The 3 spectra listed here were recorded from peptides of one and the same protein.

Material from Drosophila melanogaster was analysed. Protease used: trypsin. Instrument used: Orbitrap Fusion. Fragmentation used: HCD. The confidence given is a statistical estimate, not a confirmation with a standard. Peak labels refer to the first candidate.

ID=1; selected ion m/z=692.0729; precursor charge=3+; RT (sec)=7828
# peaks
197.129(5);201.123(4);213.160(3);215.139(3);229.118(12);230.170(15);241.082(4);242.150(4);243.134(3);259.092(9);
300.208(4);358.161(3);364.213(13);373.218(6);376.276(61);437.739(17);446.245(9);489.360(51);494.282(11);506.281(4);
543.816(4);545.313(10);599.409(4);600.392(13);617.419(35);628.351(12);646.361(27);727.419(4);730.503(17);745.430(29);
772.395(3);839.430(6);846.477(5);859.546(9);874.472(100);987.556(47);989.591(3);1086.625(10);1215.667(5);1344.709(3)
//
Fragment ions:
ion	m/z
y1	376.276
y2	489.360
y3	617.419
y4	730.503
y5	859.546
b2	446.245
b3	545.313
b4	646.361
b5	745.430
b6	874.472
b7	987.556
b8	1086.625
b9	1215.667
b10	1344.709
y3-H2O	599.409
y3-NH3	600.392
b4-H2O	628.351
b5-H2O	727.419
a6	846.477
VT internal	201.123
LV internal	213.160
EL-CO internal	215.139
VE internal	229.118
EE-H2O internal	241.082
LQ internal	242.150
EL internal	243.134
EE internal	259.092
VEE internal	358.161
tag ion	230.170
Call: [TMT6plex]-TDVTVELVEELQLK[TMT6plex]
Certainty: 0.99

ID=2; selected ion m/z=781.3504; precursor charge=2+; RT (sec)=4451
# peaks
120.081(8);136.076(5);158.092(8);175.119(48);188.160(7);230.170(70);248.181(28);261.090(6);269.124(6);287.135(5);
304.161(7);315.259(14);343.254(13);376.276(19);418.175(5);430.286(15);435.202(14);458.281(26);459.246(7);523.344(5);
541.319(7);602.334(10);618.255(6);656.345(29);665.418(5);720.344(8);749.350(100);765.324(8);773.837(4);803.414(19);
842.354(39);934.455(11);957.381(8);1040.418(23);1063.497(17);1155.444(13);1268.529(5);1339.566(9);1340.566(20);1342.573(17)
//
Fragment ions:
ion	m/z
y1	175.119
y2	304.161
y3	435.202
y6	842.354
y7	957.381
b1	343.254
b2	458.281
b4	720.344
y1-NH3	158.092
y2-NH3	287.135
y3-NH3	418.175
y8-CH4SO	1040.418
y9-CH4SO	1155.444
b3-CH4SO	541.319
b4-CH4SO	656.345
b5-CH4SO	803.414
b6-CH4SO	934.455
b7-CH4SO	1063.497
a1	315.259
a2	430.286
parent-CH4SO^2	749.350
F immonium	120.081
tag ion	230.170
Call: [TMT6plex]-LDM[Oxidation]DFMEMER
Certainty: 0.99

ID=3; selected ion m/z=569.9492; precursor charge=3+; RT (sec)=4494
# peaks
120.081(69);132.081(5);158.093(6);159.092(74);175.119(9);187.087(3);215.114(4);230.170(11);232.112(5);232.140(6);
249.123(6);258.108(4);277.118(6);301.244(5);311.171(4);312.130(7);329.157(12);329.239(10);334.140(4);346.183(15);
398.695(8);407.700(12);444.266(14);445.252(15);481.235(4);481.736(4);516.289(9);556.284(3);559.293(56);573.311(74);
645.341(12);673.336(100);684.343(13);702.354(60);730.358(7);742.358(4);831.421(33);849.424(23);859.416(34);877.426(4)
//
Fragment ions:
ion	m/z
y1	175.119
y2	232.140
y3	346.183
y4	445.252
y5	516.289
y6	573.311
y7	702.354
y8	849.424
b1	329.239
b2	444.266
b3	559.293
b4	673.336
b5	859.416
y1-NH3	158.093
y2-NH3	215.114
y3-NH3	329.157
y6-NH3	556.284
y7-H2O	684.343
a1	301.244
a4	645.341
a5	831.421
FE-CO internal	249.123
EGA internal	258.108
FE internal	277.118
FEG internal	334.140
F immonium	120.081
W immonium	159.092
tag ion	230.170
Call: [TMT6plex]-VDDNWFEGAVNGR
Certainty: 0.99

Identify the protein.
Endophilin-A (EndoA, Q8T390).

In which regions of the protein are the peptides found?
LDMDFMEMER (29-38), TDVTVELVEELQLK (40-53), VDDNWFEGAVNGR (338-350).

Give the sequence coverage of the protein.
That is 37 of 369 residues, so 10%.